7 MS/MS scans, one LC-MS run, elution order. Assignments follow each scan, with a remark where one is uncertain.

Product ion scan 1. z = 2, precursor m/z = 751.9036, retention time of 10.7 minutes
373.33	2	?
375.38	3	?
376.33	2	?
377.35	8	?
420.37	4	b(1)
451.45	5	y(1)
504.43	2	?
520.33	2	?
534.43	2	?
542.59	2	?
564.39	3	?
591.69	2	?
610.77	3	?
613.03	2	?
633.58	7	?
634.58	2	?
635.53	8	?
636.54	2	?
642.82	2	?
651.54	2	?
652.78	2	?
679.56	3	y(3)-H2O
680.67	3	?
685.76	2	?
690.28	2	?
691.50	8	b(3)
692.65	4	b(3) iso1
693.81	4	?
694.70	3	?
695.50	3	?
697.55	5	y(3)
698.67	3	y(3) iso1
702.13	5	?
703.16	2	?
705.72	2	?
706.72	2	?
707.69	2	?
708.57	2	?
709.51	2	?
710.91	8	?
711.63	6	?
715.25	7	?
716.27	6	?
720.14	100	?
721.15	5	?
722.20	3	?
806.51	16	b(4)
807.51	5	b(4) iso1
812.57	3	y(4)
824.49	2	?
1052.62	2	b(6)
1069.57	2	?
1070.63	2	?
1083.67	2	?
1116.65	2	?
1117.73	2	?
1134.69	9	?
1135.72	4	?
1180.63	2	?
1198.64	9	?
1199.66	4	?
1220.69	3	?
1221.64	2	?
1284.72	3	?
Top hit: [iTRAQ8plex]-DRDDM[Oxidation]VK[iTRAQ8plex]
ID confidence: fairly high
Next best: -
Precursor mass error: -6.2 ppm; Explained intensity: 18%; Observed mass: 1501.793 Da; Order taken from the database: R2-D3, M5-V6

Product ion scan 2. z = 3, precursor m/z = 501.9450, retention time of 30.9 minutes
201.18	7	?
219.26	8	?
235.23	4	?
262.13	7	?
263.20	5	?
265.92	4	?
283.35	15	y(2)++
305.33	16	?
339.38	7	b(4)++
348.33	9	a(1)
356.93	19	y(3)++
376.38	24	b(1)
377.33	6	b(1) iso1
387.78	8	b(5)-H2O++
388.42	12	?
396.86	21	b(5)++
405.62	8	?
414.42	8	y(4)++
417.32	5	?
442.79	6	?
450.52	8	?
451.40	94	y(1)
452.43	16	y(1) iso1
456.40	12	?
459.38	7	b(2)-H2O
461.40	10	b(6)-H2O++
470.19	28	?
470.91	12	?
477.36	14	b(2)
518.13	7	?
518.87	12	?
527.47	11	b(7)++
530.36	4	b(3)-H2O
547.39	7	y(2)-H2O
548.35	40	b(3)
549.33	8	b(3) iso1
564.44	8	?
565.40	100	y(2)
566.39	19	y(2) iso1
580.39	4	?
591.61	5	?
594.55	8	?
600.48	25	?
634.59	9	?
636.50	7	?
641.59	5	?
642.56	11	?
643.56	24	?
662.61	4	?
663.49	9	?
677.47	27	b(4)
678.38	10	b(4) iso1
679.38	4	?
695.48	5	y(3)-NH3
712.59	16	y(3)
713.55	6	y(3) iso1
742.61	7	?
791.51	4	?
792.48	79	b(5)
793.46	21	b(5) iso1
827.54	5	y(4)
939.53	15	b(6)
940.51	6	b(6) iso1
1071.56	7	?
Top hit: [iTRAQ8plex]-ATAEDFNK[iTRAQ8plex]
ID confidence: high
Next best: -
Precursor mass error: -3.9 ppm; Explained intensity: 68%; Observed mass: 1502.813 Da; Order taken from the database: none

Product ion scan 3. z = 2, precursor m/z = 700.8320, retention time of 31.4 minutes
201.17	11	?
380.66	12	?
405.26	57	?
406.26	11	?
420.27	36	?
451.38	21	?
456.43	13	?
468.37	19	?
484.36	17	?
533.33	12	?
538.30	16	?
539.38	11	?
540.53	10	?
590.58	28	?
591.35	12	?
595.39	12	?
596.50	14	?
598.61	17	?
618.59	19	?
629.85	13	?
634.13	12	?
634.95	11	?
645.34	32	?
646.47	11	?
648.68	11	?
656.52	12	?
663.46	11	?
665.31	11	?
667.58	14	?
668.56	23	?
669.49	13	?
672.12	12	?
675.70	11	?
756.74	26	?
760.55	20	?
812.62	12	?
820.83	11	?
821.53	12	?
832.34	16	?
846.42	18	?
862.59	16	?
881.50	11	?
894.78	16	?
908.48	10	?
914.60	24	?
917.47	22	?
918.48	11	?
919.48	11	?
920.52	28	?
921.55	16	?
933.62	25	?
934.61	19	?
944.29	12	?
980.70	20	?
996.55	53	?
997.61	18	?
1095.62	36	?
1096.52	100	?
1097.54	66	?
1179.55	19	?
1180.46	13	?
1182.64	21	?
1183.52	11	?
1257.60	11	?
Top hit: unidentified
Observed mass: 1399.649 Da

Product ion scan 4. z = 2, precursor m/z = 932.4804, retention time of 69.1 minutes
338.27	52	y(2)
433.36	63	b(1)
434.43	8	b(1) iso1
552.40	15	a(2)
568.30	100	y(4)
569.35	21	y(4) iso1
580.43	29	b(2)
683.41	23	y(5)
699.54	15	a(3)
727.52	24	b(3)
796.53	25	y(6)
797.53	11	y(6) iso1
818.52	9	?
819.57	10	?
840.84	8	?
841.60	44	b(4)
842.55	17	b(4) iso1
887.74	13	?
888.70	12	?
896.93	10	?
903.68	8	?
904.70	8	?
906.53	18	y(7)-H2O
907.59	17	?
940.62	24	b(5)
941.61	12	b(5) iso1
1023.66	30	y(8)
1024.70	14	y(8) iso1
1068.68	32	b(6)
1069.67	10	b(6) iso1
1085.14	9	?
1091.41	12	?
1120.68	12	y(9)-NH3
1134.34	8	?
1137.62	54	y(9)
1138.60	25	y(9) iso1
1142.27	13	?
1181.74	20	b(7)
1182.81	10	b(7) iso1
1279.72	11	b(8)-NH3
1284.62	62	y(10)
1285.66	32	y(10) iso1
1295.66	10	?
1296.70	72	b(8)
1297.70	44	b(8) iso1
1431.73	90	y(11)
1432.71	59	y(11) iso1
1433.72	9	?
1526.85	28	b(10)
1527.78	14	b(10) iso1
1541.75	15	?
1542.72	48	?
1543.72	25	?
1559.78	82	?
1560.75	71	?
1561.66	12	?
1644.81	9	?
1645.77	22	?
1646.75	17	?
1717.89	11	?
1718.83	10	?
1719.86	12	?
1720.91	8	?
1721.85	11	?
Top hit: [iTRAQ8plex]-QFFNVQLDTEYR
ID confidence: high
Next best: -
Precursor mass error: -0.4 ppm; Explained intensity: 69%; Observed mass: 1862.946 Da; Order taken from the database: T9-E10, Y11-R12

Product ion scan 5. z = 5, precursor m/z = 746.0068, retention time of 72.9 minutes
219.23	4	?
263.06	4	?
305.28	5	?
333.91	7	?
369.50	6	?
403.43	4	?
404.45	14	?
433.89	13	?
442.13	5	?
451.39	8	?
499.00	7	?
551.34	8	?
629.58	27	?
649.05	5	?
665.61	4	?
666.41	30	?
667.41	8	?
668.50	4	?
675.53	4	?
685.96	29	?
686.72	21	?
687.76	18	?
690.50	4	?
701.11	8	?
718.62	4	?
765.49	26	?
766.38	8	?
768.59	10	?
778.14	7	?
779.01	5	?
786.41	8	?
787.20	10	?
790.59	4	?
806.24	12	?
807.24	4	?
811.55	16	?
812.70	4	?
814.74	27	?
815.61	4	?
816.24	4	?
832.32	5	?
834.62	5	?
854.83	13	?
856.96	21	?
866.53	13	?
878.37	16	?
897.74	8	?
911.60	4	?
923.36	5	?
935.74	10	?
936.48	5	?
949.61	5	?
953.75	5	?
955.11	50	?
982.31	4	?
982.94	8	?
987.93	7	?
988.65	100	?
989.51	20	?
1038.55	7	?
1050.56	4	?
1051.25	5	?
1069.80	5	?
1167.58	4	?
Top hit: unidentified
Observed mass: 3724.998 Da

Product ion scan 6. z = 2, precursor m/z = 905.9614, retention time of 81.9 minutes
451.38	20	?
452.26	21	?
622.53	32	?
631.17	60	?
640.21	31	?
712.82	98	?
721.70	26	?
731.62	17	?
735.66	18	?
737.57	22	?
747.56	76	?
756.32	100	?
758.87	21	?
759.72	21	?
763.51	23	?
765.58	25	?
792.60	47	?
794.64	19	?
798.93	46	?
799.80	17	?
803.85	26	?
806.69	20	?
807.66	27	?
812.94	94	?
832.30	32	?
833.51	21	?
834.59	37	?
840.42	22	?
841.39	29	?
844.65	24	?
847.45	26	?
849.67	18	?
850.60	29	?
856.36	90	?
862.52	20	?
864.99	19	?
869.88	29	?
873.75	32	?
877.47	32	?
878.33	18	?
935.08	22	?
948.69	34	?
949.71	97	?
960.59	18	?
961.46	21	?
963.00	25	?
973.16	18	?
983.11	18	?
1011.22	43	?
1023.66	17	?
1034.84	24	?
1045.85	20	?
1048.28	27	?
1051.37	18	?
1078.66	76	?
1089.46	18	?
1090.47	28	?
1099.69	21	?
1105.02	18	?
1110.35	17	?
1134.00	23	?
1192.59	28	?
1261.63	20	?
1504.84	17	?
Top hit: no confident match
Observed mass: 1809.908 Da

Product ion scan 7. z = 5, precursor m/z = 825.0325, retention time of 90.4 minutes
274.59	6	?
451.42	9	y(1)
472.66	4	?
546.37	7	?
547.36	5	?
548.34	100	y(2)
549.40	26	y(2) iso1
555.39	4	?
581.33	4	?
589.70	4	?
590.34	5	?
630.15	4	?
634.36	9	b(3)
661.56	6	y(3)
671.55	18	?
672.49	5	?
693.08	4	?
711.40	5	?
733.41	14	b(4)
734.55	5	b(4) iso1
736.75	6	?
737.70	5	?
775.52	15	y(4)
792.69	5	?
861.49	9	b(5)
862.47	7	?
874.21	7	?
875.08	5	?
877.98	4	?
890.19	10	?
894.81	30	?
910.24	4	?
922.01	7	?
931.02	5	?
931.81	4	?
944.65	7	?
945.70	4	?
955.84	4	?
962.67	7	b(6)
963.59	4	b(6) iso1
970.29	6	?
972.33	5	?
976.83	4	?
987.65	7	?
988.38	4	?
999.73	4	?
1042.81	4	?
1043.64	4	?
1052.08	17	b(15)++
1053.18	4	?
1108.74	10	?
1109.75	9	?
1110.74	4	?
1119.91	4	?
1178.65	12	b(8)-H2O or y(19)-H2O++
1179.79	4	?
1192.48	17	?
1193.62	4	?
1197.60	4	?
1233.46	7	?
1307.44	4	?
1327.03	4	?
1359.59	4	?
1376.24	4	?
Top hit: [iTRAQ8plex]-EEAVQTFSYLC[Carbamidomethyl]DLIESNHPIVLGPNNTNLPK[iTRAQ8plex]
ID confidence: fairly high
Next best: -
Precursor mass error: -3.4 ppm; Explained intensity: 43%; Observed mass: 4120.126 Da; Order taken from the database: E1-A3, F7-E15, S16-T27

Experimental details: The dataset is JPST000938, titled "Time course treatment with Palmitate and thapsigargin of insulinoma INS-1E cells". The sample material stems from Rattus rattus. The sample: material: INS-1E insulinoma cells; strain: INS-1E. For digestion, trypsin was used. Acquisition details: instrument LTQ Orbitrap Velos, fragmentation CID. Low-resolution MS/MS; allow 0.5 m/z on fragment masses.